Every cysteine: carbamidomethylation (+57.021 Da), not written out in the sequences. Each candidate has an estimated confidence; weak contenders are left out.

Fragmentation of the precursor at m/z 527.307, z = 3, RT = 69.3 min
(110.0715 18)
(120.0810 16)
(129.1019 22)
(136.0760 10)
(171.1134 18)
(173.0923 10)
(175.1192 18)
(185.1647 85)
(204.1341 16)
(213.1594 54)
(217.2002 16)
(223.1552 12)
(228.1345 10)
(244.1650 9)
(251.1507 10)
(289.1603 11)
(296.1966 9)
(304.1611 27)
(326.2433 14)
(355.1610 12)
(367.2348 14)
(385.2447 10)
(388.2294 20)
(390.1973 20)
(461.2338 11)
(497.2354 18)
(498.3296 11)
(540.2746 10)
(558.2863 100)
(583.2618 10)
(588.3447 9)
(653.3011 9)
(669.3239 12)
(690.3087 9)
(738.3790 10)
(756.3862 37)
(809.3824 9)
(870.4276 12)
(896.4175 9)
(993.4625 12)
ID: LVLVTAINPTPAGEGK
How sure: 99%
Elemental formula: C71H122N18O22
Backbone bonds with an ion: 8 of 15
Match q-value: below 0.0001
Source protein: Formate--tetrahydrofolate ligase (fhs, Q59925)
Protein positions: 56-71
Observed mass: 1578.899 Da
Residues whose order the peaks leave open: L1-V2, V4-I7, P9-T10, G13-E14, G15-K16
Peak annotations: y1-H2O (129.10) | int. TA (173.09) | a2 (185.16) | y2 (204.13) | b2 (213.16) | int. IN (228.13) | b3 (326.24) | int. PAGE (355.16) | int. LVTA (385.24) | y4 (390.20) | y5 (461.23) | y6-H2O (540.27) | y6 (558.29) | y8-H2O (738.38) | y8 (756.39) | y9 (870.43)

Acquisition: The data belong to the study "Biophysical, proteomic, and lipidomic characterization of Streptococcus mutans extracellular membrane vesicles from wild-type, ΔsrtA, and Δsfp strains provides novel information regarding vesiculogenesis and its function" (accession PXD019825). The biological material was derived from Streptococcus mutans serotype C. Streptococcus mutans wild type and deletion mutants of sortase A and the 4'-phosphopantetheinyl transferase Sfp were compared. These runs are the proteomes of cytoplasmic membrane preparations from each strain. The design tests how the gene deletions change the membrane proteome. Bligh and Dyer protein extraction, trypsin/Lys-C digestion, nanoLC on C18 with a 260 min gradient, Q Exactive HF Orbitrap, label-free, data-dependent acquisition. Sample details: material: cytoplasmic membrane; medium: Terleckyj defined medium; genotype: sfp deletion. Proteolytic enzyme: trypsin. The peptides were measured on Q Exactive HF.